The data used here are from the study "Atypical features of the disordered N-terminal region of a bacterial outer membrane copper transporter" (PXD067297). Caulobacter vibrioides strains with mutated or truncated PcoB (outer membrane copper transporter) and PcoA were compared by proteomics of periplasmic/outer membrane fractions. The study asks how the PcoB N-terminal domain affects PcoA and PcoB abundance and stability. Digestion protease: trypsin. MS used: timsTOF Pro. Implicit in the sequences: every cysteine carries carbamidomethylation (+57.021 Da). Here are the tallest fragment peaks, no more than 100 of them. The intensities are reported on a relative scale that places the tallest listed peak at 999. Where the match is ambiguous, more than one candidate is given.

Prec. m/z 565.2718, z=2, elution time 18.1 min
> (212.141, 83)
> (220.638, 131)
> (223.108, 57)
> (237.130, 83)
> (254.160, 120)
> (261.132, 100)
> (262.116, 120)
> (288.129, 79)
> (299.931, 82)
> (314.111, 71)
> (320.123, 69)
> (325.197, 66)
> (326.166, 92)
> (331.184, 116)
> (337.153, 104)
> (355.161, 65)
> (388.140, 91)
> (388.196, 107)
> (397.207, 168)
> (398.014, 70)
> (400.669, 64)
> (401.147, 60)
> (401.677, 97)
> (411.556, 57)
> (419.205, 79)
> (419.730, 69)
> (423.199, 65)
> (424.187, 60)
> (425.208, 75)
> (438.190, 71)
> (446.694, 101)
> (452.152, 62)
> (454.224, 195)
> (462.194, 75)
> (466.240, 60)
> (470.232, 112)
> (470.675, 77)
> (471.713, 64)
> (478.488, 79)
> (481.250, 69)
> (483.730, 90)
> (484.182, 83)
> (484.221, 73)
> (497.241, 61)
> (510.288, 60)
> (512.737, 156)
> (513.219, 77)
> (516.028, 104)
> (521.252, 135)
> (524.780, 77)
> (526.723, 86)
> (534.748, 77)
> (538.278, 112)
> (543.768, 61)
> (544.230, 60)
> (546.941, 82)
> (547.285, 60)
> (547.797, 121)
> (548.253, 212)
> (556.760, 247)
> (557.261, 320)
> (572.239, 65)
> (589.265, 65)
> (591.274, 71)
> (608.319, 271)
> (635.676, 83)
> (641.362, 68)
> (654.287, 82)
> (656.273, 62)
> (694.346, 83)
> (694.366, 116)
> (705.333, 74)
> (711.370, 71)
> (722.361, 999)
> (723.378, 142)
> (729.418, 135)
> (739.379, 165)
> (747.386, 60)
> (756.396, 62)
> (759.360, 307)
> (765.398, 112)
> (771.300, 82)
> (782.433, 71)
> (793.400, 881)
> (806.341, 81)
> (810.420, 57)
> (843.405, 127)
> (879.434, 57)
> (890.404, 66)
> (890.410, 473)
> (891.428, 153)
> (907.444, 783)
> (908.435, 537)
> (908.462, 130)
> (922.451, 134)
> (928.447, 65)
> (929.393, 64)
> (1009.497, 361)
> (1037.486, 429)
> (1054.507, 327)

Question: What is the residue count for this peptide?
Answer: The peptide has 11 residues.

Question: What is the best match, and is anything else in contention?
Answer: APRPDANANFG, near certain, 99%

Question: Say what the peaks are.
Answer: 223.108 is y2, 337.153 is y3, 325.197 is b3, 608.319 is b6, 722.361 is b7, 793.400 is b8, 397.207 is b8++, 907.444 is b9, 454.224 is b9++, 1054.507 is b10, 320.123 is y3-NH3, 705.333 is b7-NH3, 388.196 is b8-H2O++, 890.410 is b9-NH3, 1037.486 is b10-NH3, 694.366 is a7, 556.760 is precursor-NH3++, 466.240 is internal-PRPD, 557.261 is precursor-NH3++ isotope

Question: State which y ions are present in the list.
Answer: y2 and y3.

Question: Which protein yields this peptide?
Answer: Translation initiation factor IF-2 (infB, Q9AC25), residues 237 to 247.